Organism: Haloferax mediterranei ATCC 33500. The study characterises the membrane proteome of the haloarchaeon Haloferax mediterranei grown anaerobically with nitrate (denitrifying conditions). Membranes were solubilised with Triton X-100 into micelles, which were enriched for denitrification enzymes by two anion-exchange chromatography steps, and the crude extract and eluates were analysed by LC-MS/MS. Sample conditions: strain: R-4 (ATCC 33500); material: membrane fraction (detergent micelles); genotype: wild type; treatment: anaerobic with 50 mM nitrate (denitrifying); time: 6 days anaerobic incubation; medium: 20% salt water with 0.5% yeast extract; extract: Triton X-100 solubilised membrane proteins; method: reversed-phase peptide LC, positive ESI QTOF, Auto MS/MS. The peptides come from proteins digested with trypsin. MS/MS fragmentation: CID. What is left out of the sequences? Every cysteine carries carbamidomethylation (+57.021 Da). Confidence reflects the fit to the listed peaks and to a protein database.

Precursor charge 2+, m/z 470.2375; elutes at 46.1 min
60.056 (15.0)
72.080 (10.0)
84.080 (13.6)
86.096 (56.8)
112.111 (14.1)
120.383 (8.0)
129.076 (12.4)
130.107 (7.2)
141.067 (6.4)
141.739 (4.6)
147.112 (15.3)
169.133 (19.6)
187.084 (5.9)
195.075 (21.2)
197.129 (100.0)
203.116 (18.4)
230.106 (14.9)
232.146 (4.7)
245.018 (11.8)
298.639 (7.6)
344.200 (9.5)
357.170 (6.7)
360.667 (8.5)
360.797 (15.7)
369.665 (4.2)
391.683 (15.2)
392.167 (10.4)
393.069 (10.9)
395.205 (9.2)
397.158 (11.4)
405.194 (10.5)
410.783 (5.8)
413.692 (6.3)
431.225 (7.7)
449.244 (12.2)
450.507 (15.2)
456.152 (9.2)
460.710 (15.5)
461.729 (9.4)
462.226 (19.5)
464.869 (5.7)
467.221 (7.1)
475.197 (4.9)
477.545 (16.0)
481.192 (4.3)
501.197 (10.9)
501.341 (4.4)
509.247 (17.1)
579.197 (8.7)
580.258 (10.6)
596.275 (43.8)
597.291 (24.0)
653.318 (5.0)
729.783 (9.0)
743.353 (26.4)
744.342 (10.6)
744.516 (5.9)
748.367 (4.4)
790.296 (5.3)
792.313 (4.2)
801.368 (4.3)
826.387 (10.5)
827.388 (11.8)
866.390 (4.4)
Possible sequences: unknown
Precursor neutral mass: 938.460 Da